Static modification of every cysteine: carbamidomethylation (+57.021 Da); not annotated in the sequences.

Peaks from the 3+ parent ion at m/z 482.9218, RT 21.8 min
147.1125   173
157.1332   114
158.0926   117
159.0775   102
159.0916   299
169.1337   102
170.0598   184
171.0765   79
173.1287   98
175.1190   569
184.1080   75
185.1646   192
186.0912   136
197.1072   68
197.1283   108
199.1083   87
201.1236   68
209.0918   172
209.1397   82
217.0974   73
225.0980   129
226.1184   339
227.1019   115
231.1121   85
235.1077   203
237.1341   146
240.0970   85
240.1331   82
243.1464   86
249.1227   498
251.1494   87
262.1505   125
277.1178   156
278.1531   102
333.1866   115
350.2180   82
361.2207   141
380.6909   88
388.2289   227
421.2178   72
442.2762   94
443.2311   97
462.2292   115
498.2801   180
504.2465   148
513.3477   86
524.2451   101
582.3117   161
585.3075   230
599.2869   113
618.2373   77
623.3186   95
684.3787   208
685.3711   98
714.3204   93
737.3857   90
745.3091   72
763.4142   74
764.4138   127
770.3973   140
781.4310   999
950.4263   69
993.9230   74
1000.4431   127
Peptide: FEFNKPVSHVSR (almost certain, 99%)
PTMs: none; Calculated mass: 1445.7415 Da; Mass error: +1.4 ppm; Bond coverage: 8 of 11; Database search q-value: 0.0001; Observed mass: 1445.744 Da; Residues whose order the peaks leave open: F1-E2, F3-K5
Fragment assignments: 158.0926 is y1-NH3+ | 175.1190 is y1+ | 249.1227 is a2+ | 262.1505 is y2+ | 277.1178 is b2+ | 361.2207 is y3+ | 421.2178 is internal PVSH | 498.2801 is y4+ | 585.3075 is y5+ | 684.3787 is y6+ | 763.4142 is y7-H2O+ | 781.4310 is y7+

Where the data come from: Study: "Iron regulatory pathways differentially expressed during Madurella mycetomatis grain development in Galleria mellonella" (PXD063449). The sample is from Madurella mycetomatis. Conditions of this sample: strain: MM55; material: mycelia; treatment: iron limitation; time: 7 days; medium: iron-deplete yeast nitrogen base with glucose and glutamine, pH 6.5; extract: SDS lysate, FASP tryptic digest. The peptides result from digestion with trypsin. Acquisition details: instrument Q Exactive, fragmentation HCD.